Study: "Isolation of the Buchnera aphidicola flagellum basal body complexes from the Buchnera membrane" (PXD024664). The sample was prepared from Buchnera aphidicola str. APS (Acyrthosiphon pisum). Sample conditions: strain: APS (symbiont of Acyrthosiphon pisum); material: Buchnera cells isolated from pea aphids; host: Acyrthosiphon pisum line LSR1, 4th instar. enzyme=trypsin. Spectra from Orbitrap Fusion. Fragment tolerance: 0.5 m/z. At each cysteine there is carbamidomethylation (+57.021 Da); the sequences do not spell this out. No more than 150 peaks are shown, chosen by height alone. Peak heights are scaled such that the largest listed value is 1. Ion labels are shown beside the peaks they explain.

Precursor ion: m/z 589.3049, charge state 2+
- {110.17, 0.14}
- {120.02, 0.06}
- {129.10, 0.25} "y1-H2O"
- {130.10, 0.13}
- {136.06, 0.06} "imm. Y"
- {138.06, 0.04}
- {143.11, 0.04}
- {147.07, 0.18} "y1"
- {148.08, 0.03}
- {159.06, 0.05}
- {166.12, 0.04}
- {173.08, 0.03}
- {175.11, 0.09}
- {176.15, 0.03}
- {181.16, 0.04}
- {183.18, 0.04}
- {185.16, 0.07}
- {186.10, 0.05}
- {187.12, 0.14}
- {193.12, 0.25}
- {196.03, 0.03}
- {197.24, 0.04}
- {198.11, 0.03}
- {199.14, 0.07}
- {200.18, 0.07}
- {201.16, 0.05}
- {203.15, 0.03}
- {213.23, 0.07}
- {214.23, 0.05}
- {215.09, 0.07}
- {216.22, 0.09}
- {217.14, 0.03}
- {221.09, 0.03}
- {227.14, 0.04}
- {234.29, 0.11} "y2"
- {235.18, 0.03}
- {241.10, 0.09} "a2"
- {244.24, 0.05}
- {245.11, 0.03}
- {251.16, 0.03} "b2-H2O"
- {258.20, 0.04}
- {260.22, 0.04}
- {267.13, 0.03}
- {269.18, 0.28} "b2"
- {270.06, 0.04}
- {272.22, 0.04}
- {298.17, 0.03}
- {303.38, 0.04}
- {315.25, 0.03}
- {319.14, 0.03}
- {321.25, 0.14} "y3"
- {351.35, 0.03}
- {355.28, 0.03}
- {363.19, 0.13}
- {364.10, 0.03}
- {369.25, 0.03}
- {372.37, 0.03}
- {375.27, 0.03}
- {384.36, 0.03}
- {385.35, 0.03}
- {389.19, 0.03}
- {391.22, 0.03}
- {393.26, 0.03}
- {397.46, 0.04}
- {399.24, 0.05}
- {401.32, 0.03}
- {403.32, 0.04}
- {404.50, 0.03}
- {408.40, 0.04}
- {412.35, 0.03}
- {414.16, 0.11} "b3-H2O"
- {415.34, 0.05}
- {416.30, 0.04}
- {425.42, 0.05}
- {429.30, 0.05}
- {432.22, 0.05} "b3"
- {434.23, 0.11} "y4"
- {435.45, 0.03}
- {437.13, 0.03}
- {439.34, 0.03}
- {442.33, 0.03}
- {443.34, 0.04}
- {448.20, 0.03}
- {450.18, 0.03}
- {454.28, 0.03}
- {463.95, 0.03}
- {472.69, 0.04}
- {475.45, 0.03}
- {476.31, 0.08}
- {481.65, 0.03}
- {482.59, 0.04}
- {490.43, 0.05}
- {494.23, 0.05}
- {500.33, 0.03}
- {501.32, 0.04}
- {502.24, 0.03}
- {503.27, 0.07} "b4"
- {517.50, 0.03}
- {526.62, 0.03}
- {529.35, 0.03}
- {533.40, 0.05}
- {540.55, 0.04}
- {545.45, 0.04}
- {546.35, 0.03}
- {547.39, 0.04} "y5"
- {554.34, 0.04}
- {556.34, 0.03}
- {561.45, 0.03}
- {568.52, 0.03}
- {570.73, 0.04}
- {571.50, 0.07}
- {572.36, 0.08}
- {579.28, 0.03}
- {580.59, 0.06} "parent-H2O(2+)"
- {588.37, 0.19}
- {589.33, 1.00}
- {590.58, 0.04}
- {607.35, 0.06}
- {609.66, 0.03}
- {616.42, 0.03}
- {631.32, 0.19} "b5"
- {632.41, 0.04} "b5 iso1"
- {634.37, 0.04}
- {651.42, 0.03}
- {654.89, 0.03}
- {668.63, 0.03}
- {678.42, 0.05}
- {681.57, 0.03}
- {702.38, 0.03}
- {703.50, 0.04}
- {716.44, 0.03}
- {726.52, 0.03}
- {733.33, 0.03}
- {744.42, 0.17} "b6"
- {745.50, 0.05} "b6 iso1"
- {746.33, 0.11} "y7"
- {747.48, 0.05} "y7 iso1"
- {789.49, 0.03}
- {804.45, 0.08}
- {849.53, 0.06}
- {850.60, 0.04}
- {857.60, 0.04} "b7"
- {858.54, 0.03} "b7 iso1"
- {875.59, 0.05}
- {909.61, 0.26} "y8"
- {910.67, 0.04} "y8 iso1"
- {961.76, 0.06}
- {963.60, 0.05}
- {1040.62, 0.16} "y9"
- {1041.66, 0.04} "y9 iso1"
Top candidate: HMYAQIISSK
Est. probability: 0.99
Close rivals: n/a
Chemical formula: C52H84N14O15S; Theoretical neutral mass: 1176.5961 Da; Error: -0.7 ppm; Intensity explained: 29%; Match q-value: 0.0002; Source protein: Large ribosomal subunit protein uL18 (rplR, P57575); Location: 39-48; Order taken from the database: none